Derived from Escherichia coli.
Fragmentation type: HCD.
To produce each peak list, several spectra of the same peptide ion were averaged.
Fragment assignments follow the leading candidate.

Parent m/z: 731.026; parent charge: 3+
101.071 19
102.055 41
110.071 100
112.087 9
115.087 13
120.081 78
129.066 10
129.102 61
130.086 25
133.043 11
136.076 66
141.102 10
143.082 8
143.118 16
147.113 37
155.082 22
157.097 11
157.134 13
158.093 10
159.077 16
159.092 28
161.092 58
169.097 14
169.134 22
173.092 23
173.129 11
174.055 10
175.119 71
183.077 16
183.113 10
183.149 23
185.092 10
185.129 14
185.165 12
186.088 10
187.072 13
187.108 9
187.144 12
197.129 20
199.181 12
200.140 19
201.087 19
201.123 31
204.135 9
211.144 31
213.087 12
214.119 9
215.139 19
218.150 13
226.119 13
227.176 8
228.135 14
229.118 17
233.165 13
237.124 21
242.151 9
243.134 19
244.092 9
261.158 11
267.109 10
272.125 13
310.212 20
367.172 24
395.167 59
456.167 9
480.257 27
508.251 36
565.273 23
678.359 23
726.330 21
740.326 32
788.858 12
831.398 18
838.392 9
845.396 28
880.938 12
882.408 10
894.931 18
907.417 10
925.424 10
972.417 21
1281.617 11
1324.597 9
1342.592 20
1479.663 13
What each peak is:
y2 +AA	161.092
b2 +AG	129.066
b4 +EH	395.167
b5 +I	508.251
b6 +G	565.273
b7 +I	678.359
b8 +C(cam)	838.392
b9 +S	925.424
b13	1342.592
b14 +H	1479.663
b14(2+)	740.326
b15(2+) +P	788.858
b16(2+) +L	845.396
b17(2+) +V	894.931
y2-H2O	143.082
y3-H2O	272.125
b9-H2O	907.417
a2	101.071
a4	367.172
a5	480.257
PLV internal	310.212
C(cam)SAH internal	456.167
imm. E	102.055
imm. H	110.071
imm. C(cam)	133.043
Proposed peptides:
- AGEHIGIC(cam)SVC(cam)SAHPLVIEAA (confident)
Mods: carbamidomethylation on C8 and carbamidomethylation on C11
Molecular formula: C93H151N27O30S2
Calculated monoisotopic mass: 2190.0562 Da
Explained intensity: 36%
Taxon: Escherichia coli
Residues the ladder does not order: A1-G2, E3-H4, V10-A13, I18-E19